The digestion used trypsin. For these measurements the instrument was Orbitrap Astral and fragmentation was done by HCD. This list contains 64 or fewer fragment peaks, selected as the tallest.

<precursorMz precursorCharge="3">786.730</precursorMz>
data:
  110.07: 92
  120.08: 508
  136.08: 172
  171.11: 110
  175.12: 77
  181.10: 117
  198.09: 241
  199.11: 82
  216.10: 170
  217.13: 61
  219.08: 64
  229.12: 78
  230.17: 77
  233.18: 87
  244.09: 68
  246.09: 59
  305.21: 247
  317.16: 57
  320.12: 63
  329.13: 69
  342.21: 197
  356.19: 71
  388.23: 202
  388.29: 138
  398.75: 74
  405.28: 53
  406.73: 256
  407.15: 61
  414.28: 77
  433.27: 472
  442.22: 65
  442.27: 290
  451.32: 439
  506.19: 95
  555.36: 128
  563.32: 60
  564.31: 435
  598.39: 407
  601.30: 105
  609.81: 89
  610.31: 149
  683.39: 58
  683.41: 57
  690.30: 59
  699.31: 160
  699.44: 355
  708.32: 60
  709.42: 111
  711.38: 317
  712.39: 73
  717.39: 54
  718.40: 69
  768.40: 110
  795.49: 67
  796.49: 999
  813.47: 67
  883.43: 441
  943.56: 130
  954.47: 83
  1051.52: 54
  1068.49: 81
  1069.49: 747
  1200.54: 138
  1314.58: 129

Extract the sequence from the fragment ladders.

The neutral mass is 2357.168 Da for the 3+ precursor at m/z 786.730.

y-ion ladder, read starting at the C-terminus, from H2O plus a proton (19.018):
y1 451.32: +432.30 = K(+304.21)
y2 598.39: +147.07 = F
y3 699.44: +101.05 = T
y4 796.49: +97.05 = P
y5 943.56: +147.07 = F
Last y ion to MH+: 1414.62 = a gap of unknown composition

b ions, from the N-terminus, starting at a proton (1.007):
b1 433.27: +432.26 = Q with the terminal +304.21
b2 564.31: +131.04 = M
b3 711.38: +147.07 = F
b4 768.40: +57.02 = G
b5 883.43: +115.03 = a mass that would fit D
b6 954.47: +71.04 = A
b7 1069.49: +115.02 = D
b8 1200.54: +131.05 = M
b9 1314.58: +114.04 = N

From b 1314.58, y 943.56 and the neutral mass: 101.04 = T

Result: (+304.21)-QMFG[gap 115.03]ADMNTFPTFK(+304.21), incomplete where a mass is shown.

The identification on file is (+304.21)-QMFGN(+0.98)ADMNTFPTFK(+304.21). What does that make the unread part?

115.03 Da is N(+0.98), whose residues add up to 115.027.
The peptide's calculated mass is 2357.168 Da.

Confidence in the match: firm
Interpreted peaks:
| m/z | ion |
|---|---|
| 120.08 | F immonium |
| 171.11 | int. PT-CO |
| 181.10 | int. PT-H2O |
| 198.09 | int. NT-H2O |
| 199.11 | int. PT |
| 216.10 | int. NT |
| 244.09 | int. GN(+0.98)A |
| 246.09 | int. MN |
| 305.21 | intact tag |
| 320.12 | int. FGN(+0.98) |
| 398.75 | y4^2 |
| 405.28 | a1 |
| 433.27 | b1 |
| 451.32 | y1 |
| 564.31 | b2 |
| 598.39 | y2 |
| 683.39 | a3 |
| 699.44 | y3 |
| 711.38 | b3 |
| 768.40 | b4 |
| 796.49 | y4 |
| 883.43 | b5 |
| 943.56 | y5 |
| 954.47 | b6 |
| 1069.49 | b7 |
| 1200.54 | b8 |
| 1314.58 | b9 |